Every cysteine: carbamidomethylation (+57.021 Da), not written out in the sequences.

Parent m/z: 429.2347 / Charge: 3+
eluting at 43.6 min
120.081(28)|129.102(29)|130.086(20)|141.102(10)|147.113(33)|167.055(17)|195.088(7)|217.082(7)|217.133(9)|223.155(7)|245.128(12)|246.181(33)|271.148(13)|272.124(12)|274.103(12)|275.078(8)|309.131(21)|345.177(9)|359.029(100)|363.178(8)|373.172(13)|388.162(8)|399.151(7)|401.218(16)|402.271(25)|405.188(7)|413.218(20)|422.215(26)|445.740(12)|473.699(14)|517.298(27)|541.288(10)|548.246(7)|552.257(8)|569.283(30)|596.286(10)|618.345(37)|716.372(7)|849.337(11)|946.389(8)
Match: NGHLFVTDGVVK (prob. 0.99)
Mods: none | Chemical formula: C58H92N16O17 | Monoisotopic mass: 1284.6826 Da | Explained intensity: 55% | Backbone bonds with an ion: 8 of 11 | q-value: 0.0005 | Protein's organism: Escherichia coli | Order taken from the database: N1-H3, G9-V10
Assignments: y1 = 147.113 | y2 = 246.181 | y4 = 402.271 | y5 = 517.298 | y6 = 618.345 | b3 = 309.131 | b4 = 422.215 | b5 = 569.283 | y1-H2O = 129.102 | y1-NH3 = 130.086 | b4-NH3 = 405.188 | b5-NH3 = 552.257 | a5 = 541.288 | internal GH = 195.088 | internal TD = 217.082 | internal DGV = 272.124 | internal TDG = 274.103 | internal VTDG = 373.172 | imm. F = 120.081

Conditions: The sample material stems from Escherichia coli. Sample details: run type: fraction series; strain: K12; material: affinity pull-down eluate from cell lysate; genotype: SPA-tagged rpoB; treatment: anti-FLAG pull-down, bait RpoB; extract: sulfo-SDA crosslinked tryptic peptides, peptide size exclusion fraction; fraction: SEC fraction 11. The digest was prepared with trypsin. Measurements were performed with Orbitrap Fusion Lumos as the instrument.